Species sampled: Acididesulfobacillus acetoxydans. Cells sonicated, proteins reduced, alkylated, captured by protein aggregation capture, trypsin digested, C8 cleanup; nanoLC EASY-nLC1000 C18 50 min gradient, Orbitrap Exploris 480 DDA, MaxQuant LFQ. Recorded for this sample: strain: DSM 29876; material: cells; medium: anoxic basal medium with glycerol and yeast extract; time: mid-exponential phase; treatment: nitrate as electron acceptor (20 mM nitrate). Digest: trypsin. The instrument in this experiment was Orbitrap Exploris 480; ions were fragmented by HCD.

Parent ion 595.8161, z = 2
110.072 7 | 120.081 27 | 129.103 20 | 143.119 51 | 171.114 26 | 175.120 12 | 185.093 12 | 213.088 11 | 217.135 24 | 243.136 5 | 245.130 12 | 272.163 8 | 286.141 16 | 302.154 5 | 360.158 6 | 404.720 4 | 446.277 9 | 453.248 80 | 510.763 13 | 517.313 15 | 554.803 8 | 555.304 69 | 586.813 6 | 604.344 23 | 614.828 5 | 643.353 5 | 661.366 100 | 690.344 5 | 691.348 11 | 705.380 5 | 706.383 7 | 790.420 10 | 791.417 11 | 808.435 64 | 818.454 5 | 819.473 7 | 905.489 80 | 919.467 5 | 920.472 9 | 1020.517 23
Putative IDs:
  GIDPFGSATVAR [high, 99%]
Mods: none
Molecular formula: C52H83N15O17
Calculated monoisotopic mass: 1189.6091 Da
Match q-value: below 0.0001
Protein: Xylose isomerase (xylA, A0A8S0W9H5)
Protein's organism: Acididesulfobacillus acetoxydans
Precursor neutral mass: 1189.618 Da
Residues the ladder does not order: G1-I2, T9-A11
Peak identities: 661.366 = y7 | 905.489 = y9 | 453.248 = y9++ | 808.435 = y8 | 143.119 = a2 | 120.081 = imm F | 171.114 = b2 | 217.135 = internal PF-CO | 1020.517 = y10 | 604.344 = y6 | 286.141 = b3 | 517.313 = y5 | 510.763 = y10++ | 185.093 = internal DP-CO | 175.120 = y1 | 245.130 = internal PF | 213.088 = internal DP | 790.420 = y8-H2O | 446.277 = y4 | 272.163 = internal ATV | 360.158 = internal DPF | 586.813 = prec-H2O++ | 643.353 = y7-H2O | 302.154 = internal PFG | 404.720 = y8++